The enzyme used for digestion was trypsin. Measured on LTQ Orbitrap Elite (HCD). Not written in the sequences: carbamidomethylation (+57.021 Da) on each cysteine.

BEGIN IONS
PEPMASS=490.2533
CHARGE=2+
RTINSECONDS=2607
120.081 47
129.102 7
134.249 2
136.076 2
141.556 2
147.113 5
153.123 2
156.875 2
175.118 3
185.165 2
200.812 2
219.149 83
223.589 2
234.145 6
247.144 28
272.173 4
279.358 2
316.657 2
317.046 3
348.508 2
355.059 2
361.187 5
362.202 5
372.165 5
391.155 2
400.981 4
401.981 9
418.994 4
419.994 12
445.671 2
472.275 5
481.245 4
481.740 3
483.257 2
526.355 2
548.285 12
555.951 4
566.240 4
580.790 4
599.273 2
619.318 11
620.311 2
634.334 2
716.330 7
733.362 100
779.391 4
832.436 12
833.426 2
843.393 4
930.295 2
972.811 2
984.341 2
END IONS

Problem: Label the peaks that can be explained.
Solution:
147.113	y1 +K
234.145	y2 +S
362.202	y3 +Q
548.285	y4 +W
619.318	y5 +A
733.362	y6 +N
832.436	y7 +V
247.144	b2 +FV
361.187	b3 +N
129.102	y1-18
716.330	y6-17
219.149	a2
481.245	prec-18^2
481.740	prec-17^2
372.165	int(NAW)
120.081	Imm-F

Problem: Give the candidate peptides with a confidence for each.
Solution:
* FVNAWQSK [firm]

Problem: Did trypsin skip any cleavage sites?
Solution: There are none.

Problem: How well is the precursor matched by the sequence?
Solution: m/z calculated: 490.2534. Resulting error: -0.3 ppm.

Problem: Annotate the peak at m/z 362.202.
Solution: m/z 362.202 is labelled y3, which refers to the last 3 residues (QSK), charge 1+.

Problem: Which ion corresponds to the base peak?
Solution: At m/z 733.362 the ion is y6, which denotes the last 6 residues (NAWQSK), charge 1+.